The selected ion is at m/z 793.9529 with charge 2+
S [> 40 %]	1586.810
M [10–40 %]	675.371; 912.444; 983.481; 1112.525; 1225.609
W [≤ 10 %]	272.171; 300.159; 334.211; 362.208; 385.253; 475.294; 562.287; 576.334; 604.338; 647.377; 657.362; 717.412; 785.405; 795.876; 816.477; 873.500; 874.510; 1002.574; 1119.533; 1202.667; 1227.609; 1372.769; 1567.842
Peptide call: TIGLETVGVKINEK(hib) (confidence 20%) or TIGLETVGVK(hib)INEK (confidence 20%)
These differ only in where the modification sits.
Observed mass: 1585.891 Da
Interpreted peaks under the best match: 717.412 (y5) | 816.477 (y6) | 873.500 (y7) | 874.510 (y7 iso1) | 1202.667 (y10) | 1372.769 (y12)

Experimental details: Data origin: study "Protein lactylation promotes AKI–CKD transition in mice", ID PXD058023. The material is from Mus musculus. Recorded for this sample: material: kidney. Digestion of the proteins employed trypsin. MS/MS acquired on timsTOF Pro. Processing: isotope clusters collapsed and converted to charge 1; other peaks left as measured.